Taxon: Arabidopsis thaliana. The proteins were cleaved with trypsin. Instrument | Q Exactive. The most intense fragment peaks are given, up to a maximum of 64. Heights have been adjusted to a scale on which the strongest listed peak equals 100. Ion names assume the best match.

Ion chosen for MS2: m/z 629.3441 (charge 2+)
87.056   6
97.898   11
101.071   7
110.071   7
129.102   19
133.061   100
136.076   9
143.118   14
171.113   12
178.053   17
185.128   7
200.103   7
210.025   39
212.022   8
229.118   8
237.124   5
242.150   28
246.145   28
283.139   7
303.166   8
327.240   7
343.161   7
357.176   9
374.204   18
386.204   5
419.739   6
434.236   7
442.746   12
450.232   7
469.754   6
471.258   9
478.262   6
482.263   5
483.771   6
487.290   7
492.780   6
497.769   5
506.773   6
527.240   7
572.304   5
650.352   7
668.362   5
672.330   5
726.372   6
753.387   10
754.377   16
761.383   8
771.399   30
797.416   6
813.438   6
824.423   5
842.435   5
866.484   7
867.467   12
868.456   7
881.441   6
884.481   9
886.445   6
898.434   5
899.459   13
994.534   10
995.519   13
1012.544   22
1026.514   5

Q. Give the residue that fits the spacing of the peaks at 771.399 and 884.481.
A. The gap comes to 113.082. The residue that fits is leucine or isoleucine (L/I), residue mass 113.084.

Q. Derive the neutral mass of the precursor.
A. M = (m/z − 1.00728) × 2 = 1256.674 Da.

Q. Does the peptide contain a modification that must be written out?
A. The answer is no.

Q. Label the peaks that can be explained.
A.
133.061 y1
246.145 y2
303.166 y3
374.204 y4
487.290 y5
200.103 b2
672.330 b7
771.399 b8
386.204 b8 2+
884.481 b9
442.746 b9 2+
478.262 b10 2+
1012.544 b11
506.773 b11 2+
229.118 y2-NH3
357.176 y4-NH3
283.139 b3-H2O
527.240 b5-NH3
753.387 b8-H2O
754.377 b8-NH3
434.236 b9-NH3 2+
469.754 b10-NH3 2+
994.534 b11-H2O
995.519 b11-NH3
497.769 b11-H2O 2+
101.071 a1
143.118 internal GL-CO
171.113 internal GL
185.128 internal IA
242.150 internal IAG
343.161 internal DAGV
87.056 N immonium

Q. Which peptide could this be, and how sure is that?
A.
* QATKDAGVIAGLN (0.99)

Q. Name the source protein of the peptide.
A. Heat shock 70 kDa protein 3 (HSP70-3, O65719), residues 160 to 172; number of other genes with the same peptide: 12.

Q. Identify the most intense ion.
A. The ion at m/z 133.061 is y1, corresponding to the last residue (N), charge 1+.

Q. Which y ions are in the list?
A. y1, y2, y3, y4 and y5.